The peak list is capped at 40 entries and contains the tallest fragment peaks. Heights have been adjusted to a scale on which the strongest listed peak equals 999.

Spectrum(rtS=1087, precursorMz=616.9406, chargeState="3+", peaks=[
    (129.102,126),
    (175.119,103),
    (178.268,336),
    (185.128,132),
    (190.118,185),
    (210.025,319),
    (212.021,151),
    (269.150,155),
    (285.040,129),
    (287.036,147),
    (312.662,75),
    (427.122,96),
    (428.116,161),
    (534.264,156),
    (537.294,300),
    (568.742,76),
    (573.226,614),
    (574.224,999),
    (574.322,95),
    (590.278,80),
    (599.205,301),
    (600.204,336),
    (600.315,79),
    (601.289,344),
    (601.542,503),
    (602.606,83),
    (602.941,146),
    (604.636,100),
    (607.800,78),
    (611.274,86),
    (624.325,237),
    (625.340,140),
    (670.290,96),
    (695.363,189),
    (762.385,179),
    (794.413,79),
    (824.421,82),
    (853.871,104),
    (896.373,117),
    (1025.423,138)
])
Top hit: [Carbamyl]-VSEHSSPEEEASPHQR
Certainty: favoured, 80%
Observed mass: 1847.800 Da
Assignments:
175.12: y1
269.15: y4++
312.66: y5++
537.29: y4
568.74: b10-H2O++
590.28: y10++
611.27: precursor-NH3+++
624.33: y5
670.29: b6
695.36: y6
824.42: y7
853.87: y15++
896.37: b8
1025.42: b9

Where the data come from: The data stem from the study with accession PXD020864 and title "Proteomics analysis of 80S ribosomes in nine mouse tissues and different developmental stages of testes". The analysed material came from Mus musculus. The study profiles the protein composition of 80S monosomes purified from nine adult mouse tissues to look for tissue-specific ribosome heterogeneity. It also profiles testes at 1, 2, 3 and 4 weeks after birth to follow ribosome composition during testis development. The sample: material: brain; time: adult; extract: 80S ribosome (monosome) proteins. Protein digestion was performed with trypsin. Fragmentation by HCD; spectra measured on Orbitrap Fusion Lumos.